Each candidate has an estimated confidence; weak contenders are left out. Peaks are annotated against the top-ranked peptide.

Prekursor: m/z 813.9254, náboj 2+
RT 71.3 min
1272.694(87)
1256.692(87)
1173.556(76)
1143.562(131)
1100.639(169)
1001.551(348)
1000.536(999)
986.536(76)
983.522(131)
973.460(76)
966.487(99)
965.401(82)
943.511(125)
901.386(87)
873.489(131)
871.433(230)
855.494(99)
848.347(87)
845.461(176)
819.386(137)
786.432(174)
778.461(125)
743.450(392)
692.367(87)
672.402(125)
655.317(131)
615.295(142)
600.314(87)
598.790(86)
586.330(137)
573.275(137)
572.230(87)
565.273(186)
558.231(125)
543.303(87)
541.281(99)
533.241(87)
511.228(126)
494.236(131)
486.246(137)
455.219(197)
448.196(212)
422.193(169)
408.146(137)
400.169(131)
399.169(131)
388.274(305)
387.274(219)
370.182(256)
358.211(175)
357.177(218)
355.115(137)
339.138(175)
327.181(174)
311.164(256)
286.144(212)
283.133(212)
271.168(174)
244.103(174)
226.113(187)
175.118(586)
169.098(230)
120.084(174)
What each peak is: y10 = 1000.536; y1 = 175.118; y7 = 743.450; y3 = 387.274; b3 = 357.177; y10-NH3 = 983.522; y6 = 672.402; y9 = 943.511
Match: LNEGNVGAEAVADVLR (90%)
Formula: C68H115N21O25
Monoisotopic mass: 1625.8373 Da
Error: -0.6 ppm
Explained intensity: 25%
Bonds covered: 7 of 15
Taxon: Corynebacterium glutamicum
Precursor neutral mass: 1625.836 Da

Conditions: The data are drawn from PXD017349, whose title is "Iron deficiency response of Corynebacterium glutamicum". The sample originates from Corynebacterium glutamicum ATCC 13032. Sample conditions: strain: ATCC 13032; genotype: wild type; material: cells; medium: glucose minimal medium; time: late exponential phase; treatment: regular iron; dose: 36 µM iron. The digesting enzyme was trypsin. Note that the instrument was TripleTOF 6600.